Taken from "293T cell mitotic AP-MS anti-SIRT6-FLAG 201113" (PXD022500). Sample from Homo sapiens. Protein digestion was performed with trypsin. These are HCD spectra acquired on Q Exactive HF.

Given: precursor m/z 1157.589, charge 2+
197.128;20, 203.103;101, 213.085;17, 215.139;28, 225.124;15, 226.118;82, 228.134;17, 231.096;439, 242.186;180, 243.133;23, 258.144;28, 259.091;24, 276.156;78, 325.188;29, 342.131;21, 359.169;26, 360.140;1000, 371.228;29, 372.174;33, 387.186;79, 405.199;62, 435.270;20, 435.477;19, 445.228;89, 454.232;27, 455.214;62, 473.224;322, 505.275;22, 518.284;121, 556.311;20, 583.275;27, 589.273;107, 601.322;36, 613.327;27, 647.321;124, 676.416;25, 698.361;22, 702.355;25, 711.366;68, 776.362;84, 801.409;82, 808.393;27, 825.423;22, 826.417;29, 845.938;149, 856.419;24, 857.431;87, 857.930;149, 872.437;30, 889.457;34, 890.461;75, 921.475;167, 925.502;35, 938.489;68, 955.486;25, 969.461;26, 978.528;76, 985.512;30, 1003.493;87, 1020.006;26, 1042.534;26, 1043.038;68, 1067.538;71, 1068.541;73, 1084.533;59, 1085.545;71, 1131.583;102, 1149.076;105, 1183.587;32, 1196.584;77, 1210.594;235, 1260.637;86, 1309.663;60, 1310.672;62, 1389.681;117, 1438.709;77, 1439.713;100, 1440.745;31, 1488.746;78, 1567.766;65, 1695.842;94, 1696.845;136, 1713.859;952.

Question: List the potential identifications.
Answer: TEELKPQVEEKNLEELEEK
Confidence: 0.99

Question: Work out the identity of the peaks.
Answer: 203.103: a2 | 213.085: b2-H2O | 215.139: int(EL-CO) | 225.124: int(EL-H2O) | 226.118: int(PQ) | 228.134: int(QV) | 231.096: b2 | 242.186: int(LK) | 243.133: int(EL) | 258.144: y2-H2O | 259.091: int(EE) | 276.156: y2 | 325.188: int(PQV) | 342.131: b3-H2O | 360.140: b3 | 371.228: int(ELK) | 372.174: int(EEL) | 387.186: y3-H2O | 405.199: y3 | 445.228: a4 | 454.232: int(PQVE) | 455.214: b4-H2O | 473.224: b4 | 518.284: y4 | 583.275: int(PQVEE) | 601.322: b5 | 647.321: y5 | 698.361: b6 | 711.366: int(PQVEEK) | 776.362: y6 | 825.423: b14-H2O^2 | 826.417: b7 | 857.431: y14^2 | 857.930: y14^2+i | 872.437: y7-NH3 | 889.457: y7 | 921.475: y15^2 | 925.502: b8 | 955.486: b16^2 | 1003.493: y8 | 1020.006: b17^2 | 1042.534: y17^2 | 1084.533: b18^2 | 1131.583: y9 | 1149.076: precursor-NH3^2 | 1183.587: b10 | 1260.637: y10 | 1389.681: y11 | 1488.746: y12 | 1695.842: y14-H2O | 1696.845: y14-NH3 | 1713.859: y14

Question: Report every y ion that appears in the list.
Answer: y2, y3, y4, y5, y6, y7, y8, y9, y10, y11, y12, y14, y15 and y17.

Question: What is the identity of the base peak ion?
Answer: The ion b3 accounts for m/z 360.140: the first 3 residues (TEE), charge 1+.

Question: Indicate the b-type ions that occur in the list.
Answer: b2, b3, b4, b5, b6, b7, b8, b10, b16, b17 and b18.

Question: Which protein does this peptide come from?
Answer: Ras GTPase-activating protein-binding protein 2 (G3BP2, Q9UN86), residues 206 to 224.